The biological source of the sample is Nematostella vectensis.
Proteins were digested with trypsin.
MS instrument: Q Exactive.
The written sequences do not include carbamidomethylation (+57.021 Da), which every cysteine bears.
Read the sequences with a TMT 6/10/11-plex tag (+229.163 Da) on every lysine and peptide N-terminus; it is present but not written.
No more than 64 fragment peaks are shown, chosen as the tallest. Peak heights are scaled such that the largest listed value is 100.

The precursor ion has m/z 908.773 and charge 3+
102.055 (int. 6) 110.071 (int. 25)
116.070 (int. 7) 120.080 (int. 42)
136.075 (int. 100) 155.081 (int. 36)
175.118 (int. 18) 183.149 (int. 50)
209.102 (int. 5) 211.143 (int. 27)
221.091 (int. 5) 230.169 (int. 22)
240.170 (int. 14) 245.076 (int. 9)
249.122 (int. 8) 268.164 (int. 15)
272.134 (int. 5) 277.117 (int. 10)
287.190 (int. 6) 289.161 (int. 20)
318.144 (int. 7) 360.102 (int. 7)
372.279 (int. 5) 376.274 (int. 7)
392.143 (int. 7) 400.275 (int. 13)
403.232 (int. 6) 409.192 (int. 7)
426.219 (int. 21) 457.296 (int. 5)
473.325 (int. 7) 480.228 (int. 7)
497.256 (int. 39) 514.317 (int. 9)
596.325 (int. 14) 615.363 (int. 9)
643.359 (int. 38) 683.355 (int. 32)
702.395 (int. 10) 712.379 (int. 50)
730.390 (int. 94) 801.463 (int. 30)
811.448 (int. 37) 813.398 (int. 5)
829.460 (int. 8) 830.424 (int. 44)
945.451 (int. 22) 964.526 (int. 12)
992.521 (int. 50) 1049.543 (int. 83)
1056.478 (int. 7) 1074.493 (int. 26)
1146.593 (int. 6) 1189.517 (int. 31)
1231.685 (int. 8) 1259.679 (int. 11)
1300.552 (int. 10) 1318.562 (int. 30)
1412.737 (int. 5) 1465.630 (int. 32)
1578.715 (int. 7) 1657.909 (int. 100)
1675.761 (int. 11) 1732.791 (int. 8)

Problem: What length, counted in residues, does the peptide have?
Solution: A total of 23 residues.

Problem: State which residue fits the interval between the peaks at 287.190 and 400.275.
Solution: The separation is 113.085, consistent with leucine or isoleucine (L/I) at residue mass 113.084.

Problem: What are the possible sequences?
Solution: {"GIGGESVYGPLFEDEDFSVAHNR": 0.99}

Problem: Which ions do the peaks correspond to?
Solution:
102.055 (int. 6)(imm E) 110.071 (int. 25)(imm H)
116.070 (int. 7)(?) 120.080 (int. 42)(imm F)
136.075 (int. 100)(imm Y) 155.081 (int. 36)(internal GP)
175.118 (int. 18)(y1) 183.149 (int. 50)(internal PL-CO)
209.102 (int. 5)(internal AH) 211.143 (int. 27)(internal PL)
221.091 (int. 5)(internal YG) 230.169 (int. 22)(intact tag)
240.170 (int. 14)(?) 245.076 (int. 9)(internal ED)
249.122 (int. 8)(internal FE-CO) 268.164 (int. 15)(internal GPL)
272.134 (int. 5)(y2-NH3) 277.117 (int. 10)(internal FE)
287.190 (int. 6)(b1) 289.161 (int. 20)(y2)
318.144 (int. 7)(internal YGP) 360.102 (int. 7)(internal DED)
372.279 (int. 5)(a2) 376.274 (int. 7)(?)
392.143 (int. 7)(internal FED) 400.275 (int. 13)(b2)
403.232 (int. 6)(?) 409.192 (int. 7)(y3-NH3)
426.219 (int. 21)(y3) 457.296 (int. 5)(b3)
473.325 (int. 7)(?) 480.228 (int. 7)(y4-NH3)
497.256 (int. 39)(y4) 514.317 (int. 9)(b4)
596.325 (int. 14)(y5) 615.363 (int. 9)(a5)
643.359 (int. 38)(b5) 683.355 (int. 32)(y6)
702.395 (int. 10)(a6) 712.379 (int. 50)(b6-H2O)
730.390 (int. 94)(b6) 801.463 (int. 30)(a7)
811.448 (int. 37)(b7-H2O) 813.398 (int. 5)(y7-NH3)
829.460 (int. 8)(b7) 830.424 (int. 44)(y7)
945.451 (int. 22)(y8) 964.526 (int. 12)(a8)
992.521 (int. 50)(b8) 1049.543 (int. 83)(b9)
1056.478 (int. 7)(y9-H2O) 1074.493 (int. 26)(y9)
1146.593 (int. 6)(b10) 1189.517 (int. 31)(y10)
1231.685 (int. 8)(a11) 1259.679 (int. 11)(b11)
1300.552 (int. 10)(y11-H2O) 1318.562 (int. 30)(y11)
1412.737 (int. 5)(?) 1465.630 (int. 32)(y12)
1578.715 (int. 7)(y13) 1657.909 (int. 100)(?)
1675.761 (int. 11)(y14) 1732.791 (int. 8)(y15)